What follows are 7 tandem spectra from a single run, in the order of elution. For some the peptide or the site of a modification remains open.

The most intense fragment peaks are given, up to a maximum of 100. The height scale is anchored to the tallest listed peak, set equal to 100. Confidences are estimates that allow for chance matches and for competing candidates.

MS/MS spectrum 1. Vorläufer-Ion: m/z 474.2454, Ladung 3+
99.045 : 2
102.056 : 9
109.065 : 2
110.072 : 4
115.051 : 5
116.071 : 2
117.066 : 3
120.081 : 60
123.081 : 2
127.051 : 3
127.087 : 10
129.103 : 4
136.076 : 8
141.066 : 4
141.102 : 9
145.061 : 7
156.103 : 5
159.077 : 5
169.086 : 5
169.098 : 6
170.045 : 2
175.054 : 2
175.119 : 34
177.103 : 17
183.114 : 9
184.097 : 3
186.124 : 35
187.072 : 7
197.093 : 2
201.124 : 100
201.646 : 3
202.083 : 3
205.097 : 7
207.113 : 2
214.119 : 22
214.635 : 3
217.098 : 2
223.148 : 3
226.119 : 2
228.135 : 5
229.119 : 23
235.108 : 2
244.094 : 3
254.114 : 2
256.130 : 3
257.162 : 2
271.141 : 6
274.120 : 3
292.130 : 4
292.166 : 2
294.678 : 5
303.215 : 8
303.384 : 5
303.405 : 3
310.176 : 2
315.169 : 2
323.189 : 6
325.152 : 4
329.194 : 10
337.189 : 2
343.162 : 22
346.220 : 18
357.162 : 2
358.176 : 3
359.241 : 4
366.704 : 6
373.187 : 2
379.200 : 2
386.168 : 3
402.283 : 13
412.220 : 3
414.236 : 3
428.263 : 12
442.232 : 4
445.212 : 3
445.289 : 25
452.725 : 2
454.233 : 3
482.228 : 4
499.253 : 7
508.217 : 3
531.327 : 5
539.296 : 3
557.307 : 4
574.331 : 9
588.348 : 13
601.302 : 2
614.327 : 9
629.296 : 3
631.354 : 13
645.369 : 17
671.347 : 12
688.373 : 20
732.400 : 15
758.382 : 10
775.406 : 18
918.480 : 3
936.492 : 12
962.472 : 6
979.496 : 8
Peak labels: no ion series assigned
Possible identities: none found

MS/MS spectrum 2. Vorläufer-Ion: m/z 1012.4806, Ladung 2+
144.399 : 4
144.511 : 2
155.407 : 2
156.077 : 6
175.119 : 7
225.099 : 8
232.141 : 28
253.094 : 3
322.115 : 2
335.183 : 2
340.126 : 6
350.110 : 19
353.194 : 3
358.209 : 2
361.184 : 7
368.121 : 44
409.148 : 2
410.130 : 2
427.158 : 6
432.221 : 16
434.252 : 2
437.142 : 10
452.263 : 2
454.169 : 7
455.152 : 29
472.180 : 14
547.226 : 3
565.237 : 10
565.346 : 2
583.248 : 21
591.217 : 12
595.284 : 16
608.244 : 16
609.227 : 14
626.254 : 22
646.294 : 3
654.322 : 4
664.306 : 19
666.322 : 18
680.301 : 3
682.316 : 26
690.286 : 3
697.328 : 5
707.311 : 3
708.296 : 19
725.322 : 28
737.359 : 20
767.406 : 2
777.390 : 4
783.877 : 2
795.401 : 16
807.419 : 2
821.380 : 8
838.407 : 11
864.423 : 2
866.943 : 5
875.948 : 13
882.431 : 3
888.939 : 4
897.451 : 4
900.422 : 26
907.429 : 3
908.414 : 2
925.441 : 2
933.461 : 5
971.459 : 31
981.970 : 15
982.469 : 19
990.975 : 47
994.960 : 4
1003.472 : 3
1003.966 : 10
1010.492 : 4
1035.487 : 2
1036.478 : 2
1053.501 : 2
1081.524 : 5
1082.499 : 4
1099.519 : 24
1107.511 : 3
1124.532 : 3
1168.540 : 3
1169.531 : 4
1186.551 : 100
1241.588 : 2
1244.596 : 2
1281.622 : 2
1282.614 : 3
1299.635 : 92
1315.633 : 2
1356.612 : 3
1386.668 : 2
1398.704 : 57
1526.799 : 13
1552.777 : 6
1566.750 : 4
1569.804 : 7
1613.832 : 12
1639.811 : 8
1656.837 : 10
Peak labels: 1186.551 = y11 | 1299.635 = y12 | 1398.704 = y13 | 368.121 = b3 | 971.459 = y9 | 455.152 = b4 | 232.141 = y2 | 725.322 = b6 | 900.422 = y8 | 1099.519 = y10 | 626.254 = b5 | 737.359 = y7 | 708.296 = b6-NH3 | 350.110 = b3-H2O | 666.322 = y6 | 595.284 = y5 | 432.221 = y4 | 608.244 = b5-H2O | 609.227 = b5-NH3 | 838.407 = b7 | 437.142 = b4-H2O | 1003.966 = parent-NH3(2+) | 1656.837 = y15 | 1639.811 = y15-NH3 | 225.099 = internal HS | 821.380 = b7-NH3 | 1569.804 = y14 | 361.184 = y3 | 175.119 = y1 | 427.158 = a4 | 340.126 = a3 | 1552.777 = y14-NH3 | 697.328 = a6 | 1082.499 = y10-NH3 | 1169.531 = y11-NH3 | 897.451 = y16(2+) | 888.939 = y16-NH3(2+) | 253.094 = internal DH | 707.311 = b6-H2O | 1124.532 = b10 | 1168.540 = y11-H2O | 1282.614 = y12-NH3 | 1107.511 = b10-NH3 | 1003.472 = parent-H2O(2+) | 907.429 = b8-H2O | 358.209 = internal SK(+43.01)V | 908.414 = b8-NH3 | 925.441 = b8 | 1281.622 = y12-H2O | 1053.501 = b9 | 1036.478 = b9-NH3 | 1035.487 = b9-H2O
Possible identities:
#1 DDHSK(+43.01)VISQAYAAYAEGR, probability 90%
Source protein: A-type ATP synthase subunit B (atpB, Q6LYE6)
Residues the ladder does not order: none

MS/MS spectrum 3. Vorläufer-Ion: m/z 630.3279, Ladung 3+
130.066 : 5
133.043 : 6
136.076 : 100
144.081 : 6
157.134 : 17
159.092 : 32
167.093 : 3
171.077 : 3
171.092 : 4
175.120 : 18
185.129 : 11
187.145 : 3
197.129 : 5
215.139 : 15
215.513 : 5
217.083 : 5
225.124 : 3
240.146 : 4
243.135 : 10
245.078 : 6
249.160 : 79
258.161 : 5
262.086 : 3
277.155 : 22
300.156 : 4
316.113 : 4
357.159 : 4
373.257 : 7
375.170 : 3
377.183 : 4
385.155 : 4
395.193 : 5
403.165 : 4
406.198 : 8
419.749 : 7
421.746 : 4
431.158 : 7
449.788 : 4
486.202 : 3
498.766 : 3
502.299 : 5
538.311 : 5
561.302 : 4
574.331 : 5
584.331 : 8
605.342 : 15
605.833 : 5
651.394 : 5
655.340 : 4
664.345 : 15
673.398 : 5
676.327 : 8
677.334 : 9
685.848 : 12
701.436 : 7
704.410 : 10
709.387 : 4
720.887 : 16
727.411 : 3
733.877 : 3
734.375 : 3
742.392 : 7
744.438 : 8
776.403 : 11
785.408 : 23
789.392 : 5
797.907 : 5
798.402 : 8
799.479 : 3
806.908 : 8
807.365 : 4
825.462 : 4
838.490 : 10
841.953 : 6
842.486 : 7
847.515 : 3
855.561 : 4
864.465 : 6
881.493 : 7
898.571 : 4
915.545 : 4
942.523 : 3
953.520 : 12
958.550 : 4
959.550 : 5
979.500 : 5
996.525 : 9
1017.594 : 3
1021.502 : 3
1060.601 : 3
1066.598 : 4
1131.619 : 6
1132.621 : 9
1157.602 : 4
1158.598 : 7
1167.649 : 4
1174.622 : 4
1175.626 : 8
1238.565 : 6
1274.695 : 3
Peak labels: 136.076 = Y immonium | 249.160 = a2 | 277.155 = b2 | 175.120 = y1 | 215.139 = internal TI | 685.848 = y11(2+) | 243.135 = internal LE | 996.525 = y8 | 677.334 = y11-NH3(2+) | 806.908 = y13(2+) | 406.198 = b3 | 798.402 = y13-NH3(2+) | 744.438 = y6 | 881.493 = y7 | 742.392 = y12(2+) | 373.257 = y3 | 133.043 = C(cam) immonium | 864.465 = y7-NH3 | 797.907 = y13-H2O(2+) | 979.500 = y8-NH3 | 605.833 = y10(2+) | 502.299 = y4 | 673.398 = y5 | 197.129 = internal TI-H2O | 403.165 = internal ELC(+57.02) | 385.155 = internal ELC(+57.02)-H2O | 357.159 = internal LC(+57.02)T-H2O | 734.375 = y12-NH3(2+)+i | 733.877 = y12-NH3(2+) | 727.411 = y6-NH3 | 187.145 = internal TI-CO | 498.766 = y8(2+) | 262.086 = internal C(+57.02)T | 225.124 = internal LE-H2O | 375.170 = internal LC(+57.02)T
Possible identities:
#1 YLELC(+57.02)TIDHAK(+43.01)EVVR, probability 85%
Residues the ladder does not order: Y1-L2, T6-I7

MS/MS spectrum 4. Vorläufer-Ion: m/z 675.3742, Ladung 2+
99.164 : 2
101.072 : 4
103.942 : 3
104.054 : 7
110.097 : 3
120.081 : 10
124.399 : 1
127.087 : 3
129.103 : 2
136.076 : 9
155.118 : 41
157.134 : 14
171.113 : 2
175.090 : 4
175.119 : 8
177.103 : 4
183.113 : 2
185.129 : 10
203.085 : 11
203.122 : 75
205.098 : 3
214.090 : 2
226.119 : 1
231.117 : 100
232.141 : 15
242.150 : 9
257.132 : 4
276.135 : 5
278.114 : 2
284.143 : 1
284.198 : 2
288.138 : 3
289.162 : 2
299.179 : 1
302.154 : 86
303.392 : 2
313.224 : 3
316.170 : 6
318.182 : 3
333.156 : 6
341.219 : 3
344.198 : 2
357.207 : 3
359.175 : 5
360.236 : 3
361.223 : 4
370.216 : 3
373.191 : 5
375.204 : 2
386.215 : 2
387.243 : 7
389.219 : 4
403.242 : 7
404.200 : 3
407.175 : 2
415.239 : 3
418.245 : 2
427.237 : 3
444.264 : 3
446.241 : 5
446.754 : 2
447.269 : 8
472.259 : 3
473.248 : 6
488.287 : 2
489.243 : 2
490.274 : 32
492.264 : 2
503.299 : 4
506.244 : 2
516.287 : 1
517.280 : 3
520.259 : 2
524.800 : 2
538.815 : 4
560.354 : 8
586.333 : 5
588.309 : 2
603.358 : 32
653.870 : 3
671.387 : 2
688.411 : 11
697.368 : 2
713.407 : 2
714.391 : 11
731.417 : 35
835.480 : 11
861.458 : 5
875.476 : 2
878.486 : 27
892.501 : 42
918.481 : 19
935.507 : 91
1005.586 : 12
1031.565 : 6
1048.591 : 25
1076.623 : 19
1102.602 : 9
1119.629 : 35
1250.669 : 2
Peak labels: 231.117 = b2 | 935.507 = y8 | 302.154 = b3 | 203.122 = a2 | 731.417 = y6 | 1119.629 = y10 | 603.358 = y5 | 490.274 = y4 | 878.486 = y7 | 1048.591 = y9 | 918.481 = y8-NH3 | 232.141 = y2 | 157.134 = internal AL-CO | 714.391 = y6-NH3 | 203.085 = internal MA | 185.129 = internal AL | 120.081 = F immonium | 242.150 = internal QL | 1102.602 = y10-NH3 | 175.119 = y1 | 387.243 = a4 | 104.054 = M immonium | 403.242 = y3 | 1031.565 = y9-NH3 | 316.170 = internal MAL | 333.156 = internal GFQ | 473.248 = y4-NH3 | 276.135 = internal FQ | 373.191 = internal MALG | 586.333 = y5-NH3 | 861.458 = y7-NH3 | 446.241 = internal LGFQ | 175.090 = internal MA-CO | 177.103 = internal GF-CO | 389.219 = internal FQL | 101.072 = Q immonium | 472.259 = b5 | 444.264 = a5 | 205.098 = internal GF | 415.239 = b4 | 357.207 = y6-H2O(2+) | 318.182 = internal LGF | 524.800 = y9(2+) | 1250.669 = y11 | 386.215 = y3-NH3 | 713.407 = y6-H2O | 171.113 = internal LG | 516.287 = y9-NH3(2+) | 284.143 = b3-H2O
Possible identities:
#1 VMALGFQLSK(+43.01)GR, probability 90%
Source protein: Fructose-1,6-bisphosphate aldolase/phosphatase (fbp, A0A2L1C9W3)
Residues the ladder does not order: none

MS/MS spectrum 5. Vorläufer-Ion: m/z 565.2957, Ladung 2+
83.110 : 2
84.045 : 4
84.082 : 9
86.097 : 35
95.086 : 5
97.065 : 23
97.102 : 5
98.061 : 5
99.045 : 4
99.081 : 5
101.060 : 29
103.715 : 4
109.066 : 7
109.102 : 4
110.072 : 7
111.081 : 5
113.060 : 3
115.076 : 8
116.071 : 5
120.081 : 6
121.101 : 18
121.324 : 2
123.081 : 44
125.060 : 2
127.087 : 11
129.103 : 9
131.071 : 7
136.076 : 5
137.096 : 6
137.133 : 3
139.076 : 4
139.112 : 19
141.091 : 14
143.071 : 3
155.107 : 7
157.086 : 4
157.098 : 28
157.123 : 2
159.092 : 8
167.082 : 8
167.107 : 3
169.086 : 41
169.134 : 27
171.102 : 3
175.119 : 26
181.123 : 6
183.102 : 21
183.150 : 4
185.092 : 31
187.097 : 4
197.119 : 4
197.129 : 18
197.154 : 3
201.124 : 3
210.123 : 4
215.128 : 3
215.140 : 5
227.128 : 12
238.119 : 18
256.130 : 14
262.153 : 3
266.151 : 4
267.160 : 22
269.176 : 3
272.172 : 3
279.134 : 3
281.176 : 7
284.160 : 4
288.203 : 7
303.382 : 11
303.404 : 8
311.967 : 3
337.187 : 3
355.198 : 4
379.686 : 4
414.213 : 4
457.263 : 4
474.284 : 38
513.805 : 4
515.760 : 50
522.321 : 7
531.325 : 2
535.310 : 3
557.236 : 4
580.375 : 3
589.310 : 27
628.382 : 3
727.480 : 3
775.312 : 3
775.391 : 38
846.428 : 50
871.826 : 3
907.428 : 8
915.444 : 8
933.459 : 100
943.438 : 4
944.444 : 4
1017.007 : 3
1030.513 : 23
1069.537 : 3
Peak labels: 933.459 = y7 | 846.428 = y6 | 515.760 = y8(2+) | 474.284 = y3 | 775.391 = y5 | 86.097 = L/I immonium | 185.092 = internal PS | 157.098 = internal PS-CO | 169.134 = a2 | 589.310 = y4 | 175.119 = y1 | 1030.513 = y8 | 197.129 = b2 | 238.119 = internal PSA-H2O | 256.130 = internal PSA | 159.092 = W immonium | 167.082 = internal PS-H2O | 915.444 = y7-H2O | 288.203 = y2 | 557.236 = internal PSAWD | 355.198 = b4 | 266.151 = b3-H2O | 379.686 = y5-NH3(2+) | 284.160 = b3 | 337.187 = b4-H2O
Possible identities:
#1 VPSAWDWLR, probability 99%
Source protein: Tetrahydromethanopterin S-methyltransferase subunit H (mtrH, Q6LWY7)
Termini: one end was not made by the enzyme
Residues the ladder does not order: none

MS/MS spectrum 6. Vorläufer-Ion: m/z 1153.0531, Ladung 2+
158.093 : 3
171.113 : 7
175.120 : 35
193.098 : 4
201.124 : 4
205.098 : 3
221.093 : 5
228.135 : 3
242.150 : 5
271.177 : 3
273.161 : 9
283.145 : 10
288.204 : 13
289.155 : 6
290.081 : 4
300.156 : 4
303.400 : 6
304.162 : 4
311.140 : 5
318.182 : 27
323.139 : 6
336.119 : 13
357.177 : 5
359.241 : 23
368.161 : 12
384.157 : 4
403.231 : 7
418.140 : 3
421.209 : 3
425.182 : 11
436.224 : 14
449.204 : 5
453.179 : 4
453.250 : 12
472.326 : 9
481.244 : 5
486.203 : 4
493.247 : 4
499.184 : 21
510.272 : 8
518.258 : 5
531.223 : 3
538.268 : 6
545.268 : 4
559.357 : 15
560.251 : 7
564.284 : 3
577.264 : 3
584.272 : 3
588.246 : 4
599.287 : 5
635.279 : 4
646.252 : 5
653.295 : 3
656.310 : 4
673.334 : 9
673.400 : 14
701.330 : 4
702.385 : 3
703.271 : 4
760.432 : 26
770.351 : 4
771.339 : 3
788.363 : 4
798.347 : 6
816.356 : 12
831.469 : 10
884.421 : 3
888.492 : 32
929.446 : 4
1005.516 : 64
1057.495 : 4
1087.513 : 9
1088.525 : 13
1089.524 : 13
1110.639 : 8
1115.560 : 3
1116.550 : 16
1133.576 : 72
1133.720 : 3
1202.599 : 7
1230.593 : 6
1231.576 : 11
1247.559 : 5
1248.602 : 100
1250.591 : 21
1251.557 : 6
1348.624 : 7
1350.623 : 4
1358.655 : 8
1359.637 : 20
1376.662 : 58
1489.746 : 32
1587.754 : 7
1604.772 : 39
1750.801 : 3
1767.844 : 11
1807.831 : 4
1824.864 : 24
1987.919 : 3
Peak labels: no ion series assigned
Possible identities: no reliable match

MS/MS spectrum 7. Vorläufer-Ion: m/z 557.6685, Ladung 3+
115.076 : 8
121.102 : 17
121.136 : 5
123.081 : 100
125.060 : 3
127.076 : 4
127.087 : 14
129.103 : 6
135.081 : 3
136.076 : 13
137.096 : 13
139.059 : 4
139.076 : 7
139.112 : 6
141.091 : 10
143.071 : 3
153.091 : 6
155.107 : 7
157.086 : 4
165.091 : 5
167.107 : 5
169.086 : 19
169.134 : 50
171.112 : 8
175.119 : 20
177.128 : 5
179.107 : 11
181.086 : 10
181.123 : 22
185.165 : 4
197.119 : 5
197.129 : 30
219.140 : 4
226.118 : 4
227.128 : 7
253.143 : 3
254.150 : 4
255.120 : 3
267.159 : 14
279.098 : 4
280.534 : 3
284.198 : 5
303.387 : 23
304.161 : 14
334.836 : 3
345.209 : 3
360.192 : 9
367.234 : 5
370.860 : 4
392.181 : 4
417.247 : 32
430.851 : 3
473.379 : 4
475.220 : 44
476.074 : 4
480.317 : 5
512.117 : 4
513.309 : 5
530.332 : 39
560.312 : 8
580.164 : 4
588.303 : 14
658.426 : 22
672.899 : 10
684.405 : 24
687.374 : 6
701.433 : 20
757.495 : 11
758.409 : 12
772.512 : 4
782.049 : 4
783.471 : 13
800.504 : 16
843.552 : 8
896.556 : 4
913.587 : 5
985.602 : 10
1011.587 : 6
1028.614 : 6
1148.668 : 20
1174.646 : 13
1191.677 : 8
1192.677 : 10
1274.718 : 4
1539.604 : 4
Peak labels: 475.220 = internal PVYD | 530.332 = y4 | 417.247 = y3 | 701.433 = y5 | 175.119 = y1 | 800.504 = y6 | 588.303 = internal PVYDI | 304.161 = y2 | 1174.646 = y9-NH3 | 783.471 = y6-NH3 | 136.076 = Y immonium | 758.409 = b7 | 1192.677 = y9+i | 360.192 = internal PVY | 1191.677 = y9 | 171.112 = b2 | 1011.587 = y8-NH3 | 687.374 = internal PVYDIV | 1028.614 = y8 | 513.309 = y4-NH3 | 284.198 = b3 | 913.587 = y7 | 367.234 = internal GIPV | 480.317 = b5 | 392.181 = internal YDI | 896.556 = y7-NH3
Possible identities:
#1 LGIPVYDIVK(+43.01)LIER, probability 90%
Residues the ladder does not order: L1-G2, P4-V5

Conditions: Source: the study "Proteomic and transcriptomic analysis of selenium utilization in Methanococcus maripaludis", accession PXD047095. Organism: Methanococcus maripaludis. The study asks which genes and proteins of the methanogenic archaeon Methanococcus maripaludis respond to selenium supply. Five replicate cultures grown with selenite (culture 0) were serially passaged eight times in selenium-free medium (cultures 1 to 8), and the proteome and transcriptome of selenium-adequate and selenium-depleted cells were compared. Selenium sources and putative transporter mutants were further tested with a reporter strain. Cell pellets lysed in urea/thiourea, reduced with DTT, alkylated with iodoacetamide, trypsin digested, ZipTip C18 desalted; nanoLC on Acclaim PepMap C18 with label-free DDA on a Q Exactive HF via NanoMate. Conditions of this sample: strain: JJ (DSM 2067); genome: CP026606; material: cells; medium: McSe medium. Digestion was done with trypsin. The peptide ions were fragmented by HCD.